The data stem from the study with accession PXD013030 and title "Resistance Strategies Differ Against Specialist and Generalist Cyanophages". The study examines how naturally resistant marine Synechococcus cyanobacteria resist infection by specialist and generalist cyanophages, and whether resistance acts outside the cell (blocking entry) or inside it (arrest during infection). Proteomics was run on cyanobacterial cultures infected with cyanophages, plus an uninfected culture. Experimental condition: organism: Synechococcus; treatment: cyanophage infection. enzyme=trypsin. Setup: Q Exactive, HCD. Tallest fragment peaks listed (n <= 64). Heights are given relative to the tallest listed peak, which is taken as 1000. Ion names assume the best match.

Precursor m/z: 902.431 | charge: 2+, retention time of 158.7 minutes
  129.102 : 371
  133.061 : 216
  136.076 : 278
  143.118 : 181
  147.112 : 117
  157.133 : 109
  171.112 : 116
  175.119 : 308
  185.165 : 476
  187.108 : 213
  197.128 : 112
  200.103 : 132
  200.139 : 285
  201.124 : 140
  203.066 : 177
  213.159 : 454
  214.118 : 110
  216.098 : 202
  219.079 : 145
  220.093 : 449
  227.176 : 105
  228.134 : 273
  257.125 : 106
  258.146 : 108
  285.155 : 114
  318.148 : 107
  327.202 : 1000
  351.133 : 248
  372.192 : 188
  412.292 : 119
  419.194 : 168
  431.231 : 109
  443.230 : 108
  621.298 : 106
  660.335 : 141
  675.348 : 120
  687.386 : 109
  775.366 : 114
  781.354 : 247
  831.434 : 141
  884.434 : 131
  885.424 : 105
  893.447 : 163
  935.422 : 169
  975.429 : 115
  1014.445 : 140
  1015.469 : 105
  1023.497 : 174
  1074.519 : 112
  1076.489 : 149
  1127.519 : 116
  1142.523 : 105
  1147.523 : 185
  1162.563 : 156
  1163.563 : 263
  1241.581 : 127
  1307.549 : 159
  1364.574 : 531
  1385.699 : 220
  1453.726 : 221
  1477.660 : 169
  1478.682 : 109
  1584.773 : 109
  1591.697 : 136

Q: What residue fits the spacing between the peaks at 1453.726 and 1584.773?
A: Taking the difference yields 131.047, in agreement with methionine (M), residue mass 131.040.

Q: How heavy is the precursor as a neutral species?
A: Neutral mass = 2 × (m/z − 1.00728) = 1802.847 Da.

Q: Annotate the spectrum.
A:
133.061: y1
220.093: y2
351.133: y3
781.354: y7
975.429: y9
1076.489: y10
1147.523: y11
1307.549: y12
1364.574: y13
1477.660: y14
1591.697: y15
213.159: b2
327.202: b3
1023.497: b10
1453.726: b14
1584.773: b15
203.066: y2-17
185.165: a2
143.118: LG-28 internal
171.112: LG internal
200.139: NL-28 internal
214.118: VN internal
219.079: MS internal
228.134: NL internal
285.155: NLG internal
318.148: VMS internal
431.231: PSFV internal

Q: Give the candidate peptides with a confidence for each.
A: LVNLGC[Carbamidomethyl]ATGHPSFVMSN [0.99]

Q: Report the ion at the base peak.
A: It is b3 at m/z 327.202: the first 3 residues (LVN), charge 1+.

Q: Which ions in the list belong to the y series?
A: y1, y2, y3, y7, y9, y10, y11, y12, y13, y14 and y15.